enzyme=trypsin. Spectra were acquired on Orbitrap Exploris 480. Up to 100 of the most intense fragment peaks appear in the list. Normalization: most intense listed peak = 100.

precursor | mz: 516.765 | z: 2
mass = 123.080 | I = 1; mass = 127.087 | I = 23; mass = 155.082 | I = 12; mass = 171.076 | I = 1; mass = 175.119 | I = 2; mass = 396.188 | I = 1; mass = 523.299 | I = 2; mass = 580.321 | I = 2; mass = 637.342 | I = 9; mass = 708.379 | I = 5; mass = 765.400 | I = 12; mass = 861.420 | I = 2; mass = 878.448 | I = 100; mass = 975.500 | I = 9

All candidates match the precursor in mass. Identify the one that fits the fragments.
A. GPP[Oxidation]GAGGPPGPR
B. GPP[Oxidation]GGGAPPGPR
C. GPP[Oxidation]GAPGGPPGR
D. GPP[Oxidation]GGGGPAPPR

(A)
Count the b and y ions that match: 10 for A, 7 for B, 8 for C and 6 for D.

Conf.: 90%
Peak assignments: y10 = 878.448, a2 = 127.087, b2 = 155.082, y9 = 765.400, y7 = 637.342, y11 = 975.500, y8 = 708.379, y10-NH3 = 861.420, y5 = 523.299, y1 = 175.119, y6 = 580.321, b5 = 396.188, int P[Oxidation]G = 171.076